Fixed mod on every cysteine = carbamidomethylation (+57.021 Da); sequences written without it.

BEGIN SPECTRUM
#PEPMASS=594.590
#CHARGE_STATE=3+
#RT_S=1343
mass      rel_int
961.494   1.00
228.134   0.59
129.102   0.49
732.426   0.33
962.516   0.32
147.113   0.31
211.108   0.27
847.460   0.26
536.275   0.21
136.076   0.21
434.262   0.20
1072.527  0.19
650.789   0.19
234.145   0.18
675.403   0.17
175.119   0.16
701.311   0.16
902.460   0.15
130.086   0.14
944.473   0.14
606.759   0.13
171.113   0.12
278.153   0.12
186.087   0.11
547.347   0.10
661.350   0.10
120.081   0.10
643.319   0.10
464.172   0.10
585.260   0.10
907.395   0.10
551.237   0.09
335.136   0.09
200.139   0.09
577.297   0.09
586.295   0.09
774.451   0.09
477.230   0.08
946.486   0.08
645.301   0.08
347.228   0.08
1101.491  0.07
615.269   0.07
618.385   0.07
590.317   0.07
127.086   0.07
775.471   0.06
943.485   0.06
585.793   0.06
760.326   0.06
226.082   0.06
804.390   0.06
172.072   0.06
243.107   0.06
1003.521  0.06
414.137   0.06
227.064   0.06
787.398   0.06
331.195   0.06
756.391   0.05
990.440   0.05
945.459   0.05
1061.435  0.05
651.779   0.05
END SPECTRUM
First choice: (-17.03)-QDGPTAQGHFDTHEMK [99%]
Modified residues: cyclisation to pyroglutamate on the N-terminus
Chemical formula: C75H108N22O27S
Matched intensity: 24%
Cleavages seen: 10 of 15
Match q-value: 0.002
Precursor neutral mass: 1780.748 Da
Assignments:
129.102  y1-H2O
147.113  y1
650.789  y11²⁺
701.311  y12²⁺
130.086  y1-NH3
606.759  y10-NH3²⁺
278.153  y2
120.081  imm(F)
464.172  b5-H2O
907.395  y7
551.237  y9²⁺
645.301  y5
615.269  y10²⁺
760.326  y6
227.064  b2

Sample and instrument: Peptides were generated by digestion with trypsin. Instrument used: Q Exactive HF. Fragmentation used: HCD.